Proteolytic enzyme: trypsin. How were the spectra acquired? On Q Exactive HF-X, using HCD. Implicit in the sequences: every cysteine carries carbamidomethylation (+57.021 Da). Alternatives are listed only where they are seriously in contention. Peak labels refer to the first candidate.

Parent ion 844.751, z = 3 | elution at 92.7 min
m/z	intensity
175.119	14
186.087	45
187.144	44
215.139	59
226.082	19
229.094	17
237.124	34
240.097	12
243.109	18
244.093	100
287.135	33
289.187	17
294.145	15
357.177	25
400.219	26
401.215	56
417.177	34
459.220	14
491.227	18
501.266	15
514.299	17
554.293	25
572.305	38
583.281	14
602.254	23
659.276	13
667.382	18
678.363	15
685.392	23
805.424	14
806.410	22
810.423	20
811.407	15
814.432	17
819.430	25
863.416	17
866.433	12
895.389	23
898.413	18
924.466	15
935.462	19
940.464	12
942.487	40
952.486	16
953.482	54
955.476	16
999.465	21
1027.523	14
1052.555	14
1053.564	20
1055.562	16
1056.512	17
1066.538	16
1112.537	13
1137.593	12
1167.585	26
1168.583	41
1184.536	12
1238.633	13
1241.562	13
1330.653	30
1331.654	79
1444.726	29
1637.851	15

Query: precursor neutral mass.
2531.231 Da = 3 × (m/z − 1.00728).

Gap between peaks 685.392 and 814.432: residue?
The step is 129.040; glutamate (E) has residue mass 129.043 and matches it.

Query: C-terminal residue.
F (phenylalanine).

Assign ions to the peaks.
237.12 (y2), 294.15 (y3), 895.39 (y9), 215.14 (b2), 400.22 (b4), 501.27 (b5), 572.31 (b6), 685.39 (b7), 814.43 (b8), 942.49 (b9), 1637.85 (b16), 819.43 (b16++), 1027.52 (b20++), 554.29 (b6-H2O), 667.38 (b7-H2O), 810.42 (b16-H2O++), 187.14 (a2), 243.11 (int. GQG), 287.14 (int. TGQ), 417.18 (int. PFGD), 602.25 (int. PFGDGQ)

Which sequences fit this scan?
1. LTGQTAIEQLTSGHLSPFGDGQGAF 0.99

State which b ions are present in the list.
b2, b4, b5, b6, b7, b8, b9, b16 and b20.

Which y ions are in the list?
y2, y3 and y9.

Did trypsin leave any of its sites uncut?
None.

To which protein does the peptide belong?
Light harvesting complex protein (LHCP29, D7FPU8), residues 192 to 216.